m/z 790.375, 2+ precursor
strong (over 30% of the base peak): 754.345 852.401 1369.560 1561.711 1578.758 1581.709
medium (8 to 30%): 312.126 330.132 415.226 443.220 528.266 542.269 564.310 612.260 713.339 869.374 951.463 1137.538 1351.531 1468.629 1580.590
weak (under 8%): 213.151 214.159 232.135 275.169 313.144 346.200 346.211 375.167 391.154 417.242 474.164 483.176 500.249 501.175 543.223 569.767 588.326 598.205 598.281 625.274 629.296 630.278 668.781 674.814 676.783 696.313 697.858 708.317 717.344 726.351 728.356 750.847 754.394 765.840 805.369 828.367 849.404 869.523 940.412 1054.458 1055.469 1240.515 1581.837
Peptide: (+57.02)-ASNIGEVC(+57.02)QFAAAGK (prob. 85%)
Molecular formula: C66H106N20O23S
Calculated mass: 1578.7460 Da
Explained intensity: 24%
Bond coverage: 9 of 14
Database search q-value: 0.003
Order not shown by the fragments: S2-I4, C8-Q9, A13-K15
Annotated peaks: y3 (275.17) | b3-H2O (312.13) | y4 (346.21) | a4 (415.23) | y5 (417.24) | b4 (443.22) | b5 (500.25) | y6 (564.31) | b6-NH3 (612.26) | b6 (629.30) | y14-H2O(2+) (717.34) | y14(2+) (726.35) | b7 (728.36) | y8 (852.40) | y9 (951.46) | y11 (1137.54)

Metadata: The peptides come from proteins digested with trypsin.